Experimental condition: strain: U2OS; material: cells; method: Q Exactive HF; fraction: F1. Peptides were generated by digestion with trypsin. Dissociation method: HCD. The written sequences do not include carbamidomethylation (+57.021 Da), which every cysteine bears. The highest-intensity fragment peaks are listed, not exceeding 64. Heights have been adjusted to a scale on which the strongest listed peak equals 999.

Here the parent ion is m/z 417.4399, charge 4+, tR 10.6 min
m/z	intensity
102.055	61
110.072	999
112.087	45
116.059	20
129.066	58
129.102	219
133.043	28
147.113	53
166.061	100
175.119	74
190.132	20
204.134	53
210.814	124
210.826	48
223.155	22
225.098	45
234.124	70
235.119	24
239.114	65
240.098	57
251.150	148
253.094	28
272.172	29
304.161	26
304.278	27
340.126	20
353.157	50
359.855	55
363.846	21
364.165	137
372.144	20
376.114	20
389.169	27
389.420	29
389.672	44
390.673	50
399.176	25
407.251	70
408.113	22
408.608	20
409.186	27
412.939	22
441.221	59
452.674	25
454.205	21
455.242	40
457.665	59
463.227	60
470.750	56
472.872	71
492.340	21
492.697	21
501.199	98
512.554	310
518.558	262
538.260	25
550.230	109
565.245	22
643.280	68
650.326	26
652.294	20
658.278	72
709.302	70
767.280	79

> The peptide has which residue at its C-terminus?
Lysine, i.e. K.

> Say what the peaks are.
147.113 y1, 204.134 y2, 364.165 y3, 550.230 y5, 767.280 y7, 452.674 y8^2+, 501.199 y9^2+, 565.245 y10^2+, 658.278 y12^2+, 472.872 y13^3+, 518.558 y14^3+, 389.169 y14^4+, 251.150 b2, 538.260 b5, 652.294 b12^2+, 129.102 y1-H2O, 223.155 a2, 412.939 precursor-H2O^4+, 235.119 internal-PH, 239.114 internal-HT, 102.055 immonium E, 110.072 immonium H, 133.043 immonium C(cam), 389.420 y14^4+ iso1, 389.672 y14^4+ iso2

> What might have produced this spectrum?
#1 IHTGEKPHGCGECGK	very high, 99%